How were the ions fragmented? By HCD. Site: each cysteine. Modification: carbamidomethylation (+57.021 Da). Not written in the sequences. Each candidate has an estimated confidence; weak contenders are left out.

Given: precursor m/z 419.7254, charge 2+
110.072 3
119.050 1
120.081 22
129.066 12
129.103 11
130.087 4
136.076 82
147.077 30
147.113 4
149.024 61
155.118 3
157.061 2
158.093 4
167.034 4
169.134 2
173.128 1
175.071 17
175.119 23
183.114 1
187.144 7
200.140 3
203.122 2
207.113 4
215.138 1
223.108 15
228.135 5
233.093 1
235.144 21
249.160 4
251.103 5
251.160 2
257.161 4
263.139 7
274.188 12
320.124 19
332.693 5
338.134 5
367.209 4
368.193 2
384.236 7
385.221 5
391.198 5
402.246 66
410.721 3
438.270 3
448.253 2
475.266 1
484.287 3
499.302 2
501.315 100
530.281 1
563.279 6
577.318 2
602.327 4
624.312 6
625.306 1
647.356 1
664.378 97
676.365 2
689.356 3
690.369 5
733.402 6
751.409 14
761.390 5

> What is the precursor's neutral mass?
Neutral mass = 2 × (m/z − 1.00728) = 837.436 Da.

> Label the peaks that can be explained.
136.076 [Imm-Y]; 147.077 [a2+]; 157.061 [b2-H2O+]; 158.093 [y1-NH3+]; 175.071 [b2+]; 175.119 [y1+]; 200.140 [internal-VQ-CO]; 223.108 [internal-SY-CO]; 228.135 [internal-VQ]; 233.093 [internal-SY-H2O]; 235.144 [internal-YV-CO]; 251.103 [internal-SY]; 251.160 [y4++]; 257.161 [y2-NH3+]; 263.139 [internal-YV]; 274.188 [y2+]; 320.124 [b3-H2O+]; 332.693 [y5++]; 338.134 [b3+]; 384.236 [y3-H2O+]; 385.221 [y3-NH3+]; 391.198 [internal-YVQ]; 402.246 [y3+]; 410.721 [precursor-H2O++]; 484.287 [y4-NH3+]; 501.315 [y4+]; 647.356 [y5-NH3+]; 664.378 [y5+]; 733.402 [y6-H2O+]; 751.409 [y6+]

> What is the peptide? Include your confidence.
SSYVQVR
Assignment confidence: almost certain

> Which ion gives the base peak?
For m/z 501.315, the assignment is y4+: the last 4 residues (VQVR), charge 1+.

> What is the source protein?
Polyphosphoinositide phosphatase (FIG4, Q92562), residues 319 to 325.

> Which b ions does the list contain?
b2 and b3.

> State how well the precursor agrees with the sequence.
Calculated m/z 419.7245 implies an error of +2.1 ppm.